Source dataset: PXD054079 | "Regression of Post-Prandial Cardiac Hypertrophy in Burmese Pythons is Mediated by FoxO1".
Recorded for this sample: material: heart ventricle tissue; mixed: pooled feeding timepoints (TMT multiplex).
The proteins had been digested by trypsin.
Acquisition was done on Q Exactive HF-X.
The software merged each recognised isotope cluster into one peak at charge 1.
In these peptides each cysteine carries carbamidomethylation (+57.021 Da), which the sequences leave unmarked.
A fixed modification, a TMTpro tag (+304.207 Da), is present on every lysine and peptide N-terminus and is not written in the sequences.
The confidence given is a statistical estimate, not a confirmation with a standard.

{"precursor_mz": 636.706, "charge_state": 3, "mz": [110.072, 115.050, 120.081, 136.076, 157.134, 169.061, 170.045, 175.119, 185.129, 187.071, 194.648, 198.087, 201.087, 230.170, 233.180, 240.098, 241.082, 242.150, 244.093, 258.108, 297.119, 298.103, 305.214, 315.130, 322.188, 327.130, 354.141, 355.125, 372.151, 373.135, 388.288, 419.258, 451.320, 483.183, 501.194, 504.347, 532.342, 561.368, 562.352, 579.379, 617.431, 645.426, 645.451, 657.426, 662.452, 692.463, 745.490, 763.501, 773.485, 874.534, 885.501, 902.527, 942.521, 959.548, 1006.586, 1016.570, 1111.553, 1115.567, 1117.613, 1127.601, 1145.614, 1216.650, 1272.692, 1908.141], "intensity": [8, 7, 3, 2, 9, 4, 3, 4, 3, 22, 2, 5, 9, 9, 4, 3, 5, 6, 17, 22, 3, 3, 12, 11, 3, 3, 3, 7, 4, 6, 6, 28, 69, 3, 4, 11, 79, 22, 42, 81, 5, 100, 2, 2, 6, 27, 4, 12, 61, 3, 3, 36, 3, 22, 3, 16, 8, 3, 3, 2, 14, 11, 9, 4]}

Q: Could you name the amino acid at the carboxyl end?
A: Lysine, symbol K.

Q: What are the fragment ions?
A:
451.320	y1 +K
579.379	y2 +Q
692.463	y3 +I
763.501	y4 +A
1006.586	y7 +GGE
419.258	b1 +N
532.342	b2 +I
645.426	b3 +L
773.485	b4 +Q
902.527	b5 +E
959.548	b6 +G
1016.570	b7 +G
1145.614	b8 +E
1216.650	b9 +A
561.368	y2-H2O
562.352	y2-NH3
745.490	y4-H2O
874.534	y5-H2O
1117.613	y8-H2O
885.501	b5-NH3
942.521	b6-NH3
1127.601	b8-H2O
504.347	a2
617.431	a3
115.050	int. GG
157.134	int. AI-CO
169.061	int. EG-H2O
185.129	int. AI
187.071	int. EG
201.087	int. EA
240.098	int. QE-H2O
242.150	int. LQ
244.093	int. EGG
258.108	int. QE
297.119	int. QEG-H2O
315.130	int. QEG
372.151	int. QEGG
373.135	int. EGGE
305.214	intact tag

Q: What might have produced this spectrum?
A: NILQEGGEAIQK
Assignment confidence: 0.99

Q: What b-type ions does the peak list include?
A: b1, b2, b3, b4, b5, b6, b7, b8 and b9.